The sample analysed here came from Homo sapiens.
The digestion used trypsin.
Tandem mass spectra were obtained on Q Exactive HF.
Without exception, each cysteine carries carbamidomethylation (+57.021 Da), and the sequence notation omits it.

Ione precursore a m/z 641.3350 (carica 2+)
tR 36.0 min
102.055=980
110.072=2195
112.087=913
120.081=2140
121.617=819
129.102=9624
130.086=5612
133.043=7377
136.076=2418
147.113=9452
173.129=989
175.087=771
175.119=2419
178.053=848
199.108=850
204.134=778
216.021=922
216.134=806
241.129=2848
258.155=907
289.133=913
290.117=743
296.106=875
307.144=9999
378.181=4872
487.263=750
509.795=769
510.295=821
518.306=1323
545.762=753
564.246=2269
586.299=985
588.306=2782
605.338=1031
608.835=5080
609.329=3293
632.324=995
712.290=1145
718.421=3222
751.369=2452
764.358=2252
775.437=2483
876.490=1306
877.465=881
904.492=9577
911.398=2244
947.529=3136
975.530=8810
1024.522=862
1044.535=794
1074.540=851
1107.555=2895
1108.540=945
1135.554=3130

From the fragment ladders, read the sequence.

At charge 2+, a precursor m/z of 641.3350 gives a neutral mass of 1280.655 Da.

y ladder as read from the C-terminus, with water plus a proton (19.018) as the base:
y1 147.113: +128.095 = K
y2 307.144: +160.031 = C(+57.02)
y3 378.181: +71.037 = A
y? 564.246: +186.065 = a mass that would fit W, or A + D, or E + G
y? 764.358: +200.112 = a mass that would fit L/I + S, or T + V
y? 1024.522: +260.164 = a mass that would fit F + L/I
Subtract the last y ion from the whole peptide (MH+): 257.14 = a mass that would fit E + K, or R + T

From the N-terminus, the b series, with one proton (1.007) as its origin:
b2 258.155: +257.148 = a mass that would fit E + K, or R + T
b4 518.306: +260.151 = a mass that would fit F + L/I
b5 605.338: +87.032 = S
b6 718.421: +113.083 = L/I
b7 775.437: +57.016 = G
b8 904.492: +129.055 = E
b9 975.530: +71.038 = A
b10 1135.554: +160.024 = C(+57.02)
From the end of the b ladder to the whole peptide (MH+, less water): 128.10 = K

Together the steps give (257.148 Da)(260.151 Da)SLGEACK, with each open stretch written as its mass. L stands for leucine or isoleucine, which have the same mass.

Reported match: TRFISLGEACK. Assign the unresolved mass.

- TR: calculated 257.149, observed 257.148
- FI: calculated 260.152, observed 260.151
Its calculated mass is 1280.655 Da, and the precursor gives 1280.655.

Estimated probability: 0.99
Ions assigned:
102.055 imm E
112.087 imm R-NH3
120.081 imm F
129.102 y1-H2O+
130.086 y1-NH3+
133.043 imm C(cam)
147.113 y1+
241.129 b2-NH3+
258.155 b2+
289.133 y2-H2O+
290.117 y2-NH3+
307.144 y2+
378.181 y3+
518.306 b4+
564.246 y5+
588.306 b5-NH3+
605.338 b5+
632.324 precursor-H2O++
718.421 b6+
764.358 y7+
775.437 b7+
876.490 a8+
904.492 b8+
947.529 a9+
975.530 b9+
1024.522 y9+
1107.555 a10+
1135.554 b10+